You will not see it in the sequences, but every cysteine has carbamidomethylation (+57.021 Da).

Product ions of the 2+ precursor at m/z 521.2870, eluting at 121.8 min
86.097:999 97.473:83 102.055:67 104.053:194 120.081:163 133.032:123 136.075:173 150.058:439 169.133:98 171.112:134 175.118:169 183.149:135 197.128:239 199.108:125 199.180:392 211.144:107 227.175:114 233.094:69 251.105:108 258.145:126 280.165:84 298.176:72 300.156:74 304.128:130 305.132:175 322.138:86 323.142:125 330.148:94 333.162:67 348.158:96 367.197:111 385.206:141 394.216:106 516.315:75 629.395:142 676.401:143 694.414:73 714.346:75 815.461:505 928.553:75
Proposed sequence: VPLPSLSPTM
Confidence: 0.80
Could also be: something else (0.20)
Labelled peaks: imm. L/I (86.097) | imm. M (104.053) | y1 (150.058) | a2 (169.133) | internal PT-CO (171.112) | internal PL-CO (183.149) | b2 (197.128) | internal PT (199.108) | internal PL (211.144) | y2-H2O (233.094) | y2 (251.105) | internal LPS-H2O (280.165) | internal LPS (298.176) | y3-H2O (330.148) | y3 (348.158) | internal PSLS (385.206) | b7-H2O (676.401) | b7 (694.414) | y7-H2O (714.346)

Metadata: Species: Mus musculus. Experimental condition: genotype: wild type. Enzymatic digestion was performed using trypsin. Data were collected with HCD fragmentation on Q Exactive Plus.